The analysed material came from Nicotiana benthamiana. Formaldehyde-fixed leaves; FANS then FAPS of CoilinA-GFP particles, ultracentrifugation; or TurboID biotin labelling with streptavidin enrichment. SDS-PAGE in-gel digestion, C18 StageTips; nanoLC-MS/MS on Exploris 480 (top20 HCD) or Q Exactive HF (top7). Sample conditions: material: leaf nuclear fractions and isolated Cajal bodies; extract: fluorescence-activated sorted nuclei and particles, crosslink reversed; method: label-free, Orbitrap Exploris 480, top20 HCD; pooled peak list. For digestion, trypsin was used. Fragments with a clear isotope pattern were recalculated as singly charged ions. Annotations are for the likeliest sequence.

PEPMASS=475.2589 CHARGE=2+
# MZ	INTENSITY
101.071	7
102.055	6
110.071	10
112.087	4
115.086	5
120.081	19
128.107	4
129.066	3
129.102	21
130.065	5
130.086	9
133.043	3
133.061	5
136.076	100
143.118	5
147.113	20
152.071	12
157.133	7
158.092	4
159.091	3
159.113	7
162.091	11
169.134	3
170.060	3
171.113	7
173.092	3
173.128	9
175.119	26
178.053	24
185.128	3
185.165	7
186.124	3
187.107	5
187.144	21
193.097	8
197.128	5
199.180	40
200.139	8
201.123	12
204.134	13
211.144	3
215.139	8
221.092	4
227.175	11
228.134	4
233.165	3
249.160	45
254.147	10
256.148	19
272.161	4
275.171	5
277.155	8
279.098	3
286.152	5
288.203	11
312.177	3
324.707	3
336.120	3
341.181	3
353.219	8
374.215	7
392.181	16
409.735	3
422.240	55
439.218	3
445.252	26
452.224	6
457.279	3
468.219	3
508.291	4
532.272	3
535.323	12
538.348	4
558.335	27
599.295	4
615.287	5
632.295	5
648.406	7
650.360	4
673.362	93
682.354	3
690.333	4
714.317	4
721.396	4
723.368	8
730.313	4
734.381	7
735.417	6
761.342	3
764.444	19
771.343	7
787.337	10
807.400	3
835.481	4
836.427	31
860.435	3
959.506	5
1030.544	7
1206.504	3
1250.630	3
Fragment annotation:
101.071: immonium Q
112.087: immonium R-NH3
136.076: immonium Y
158.092: y1-NH3
175.119: y1
249.160: a2
277.155: b2
286.152: y2-NH3
374.215: y3
392.181: b3
445.252: y4
558.335: y5
673.362: y6
836.427: y7
Best hit: LYDIAAQR - 99%
PTMs: none; Chemical formula: C42H68N12O13; Precursor mass error: +0.4 ppm; Intensity explained: 37%; Bonds covered: 6 of 7